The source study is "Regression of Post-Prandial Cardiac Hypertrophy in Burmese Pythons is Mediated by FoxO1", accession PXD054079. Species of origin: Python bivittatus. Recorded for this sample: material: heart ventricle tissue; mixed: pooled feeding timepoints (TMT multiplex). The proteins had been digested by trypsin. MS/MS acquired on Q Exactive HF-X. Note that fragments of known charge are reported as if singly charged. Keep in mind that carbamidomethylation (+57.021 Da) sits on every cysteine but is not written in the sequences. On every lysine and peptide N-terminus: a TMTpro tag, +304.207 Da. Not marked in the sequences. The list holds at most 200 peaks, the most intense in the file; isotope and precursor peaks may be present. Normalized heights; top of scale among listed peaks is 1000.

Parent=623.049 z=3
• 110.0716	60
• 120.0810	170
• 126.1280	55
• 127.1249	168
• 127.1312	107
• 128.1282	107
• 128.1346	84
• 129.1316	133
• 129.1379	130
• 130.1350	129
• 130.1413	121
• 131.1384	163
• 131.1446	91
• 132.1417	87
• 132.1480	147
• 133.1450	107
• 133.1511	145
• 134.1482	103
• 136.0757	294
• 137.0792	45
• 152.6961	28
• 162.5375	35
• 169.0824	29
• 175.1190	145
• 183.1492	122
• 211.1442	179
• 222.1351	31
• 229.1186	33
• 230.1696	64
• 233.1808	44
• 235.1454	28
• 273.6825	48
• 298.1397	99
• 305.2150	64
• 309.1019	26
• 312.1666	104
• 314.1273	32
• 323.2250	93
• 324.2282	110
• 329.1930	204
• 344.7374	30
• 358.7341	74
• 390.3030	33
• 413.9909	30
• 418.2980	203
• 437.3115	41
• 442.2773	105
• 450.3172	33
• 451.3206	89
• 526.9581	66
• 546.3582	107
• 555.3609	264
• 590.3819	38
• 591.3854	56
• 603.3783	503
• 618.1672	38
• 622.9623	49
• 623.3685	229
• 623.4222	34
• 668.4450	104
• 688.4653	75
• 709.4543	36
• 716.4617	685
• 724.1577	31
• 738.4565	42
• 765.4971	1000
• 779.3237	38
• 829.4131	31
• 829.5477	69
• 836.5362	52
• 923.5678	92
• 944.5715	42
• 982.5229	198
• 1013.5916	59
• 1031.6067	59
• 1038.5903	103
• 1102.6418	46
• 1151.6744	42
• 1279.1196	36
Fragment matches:
175.12: y1 +R
329.19: y3 +PG
442.28: y4 +L
555.36: y5 +L
668.45: y6 +L
765.50: y7 +P
836.54: y8 +A
923.57: y9 +S
1038.59: y10 +N[Deamidated]
1151.67: y11 +L
418.30: b1 +L
546.36: b2 +Q
603.38: b3 +G
716.46: b4 +L
829.55: b5 +L
944.57: b6 +N[Deamidated]
1031.61: b7 +S
1102.64: b8 +A
312.17: y3-NH3
1013.59: b7-H2O
390.30: a1
688.47: a4
183.15: int. PL-CO
211.14: int. PL
229.12: int. LN[Deamidated]
324.23: int. PLL
437.31: int. PLLL
591.39: int. PLLLPG
305.22: tag ion
126.13: reporter ion
127.12: reporter ion
127.13: reporter ion
128.13: reporter ion
128.13: reporter ion
129.13: reporter ion
129.14: reporter ion
130.14: reporter ion
130.14: reporter ion
131.14: reporter ion
131.14: reporter ion
132.14: reporter ion
132.15: reporter ion
133.15: reporter ion
133.15: reporter ion
134.15: reporter ion
What it could be:
#1 LQGLLN[Deamidated]SAPLLLPGR - 65%
#2 LQGILN[Deamidated]SAPLLLPGR - 35%
Neutral mass: 1866.125 Da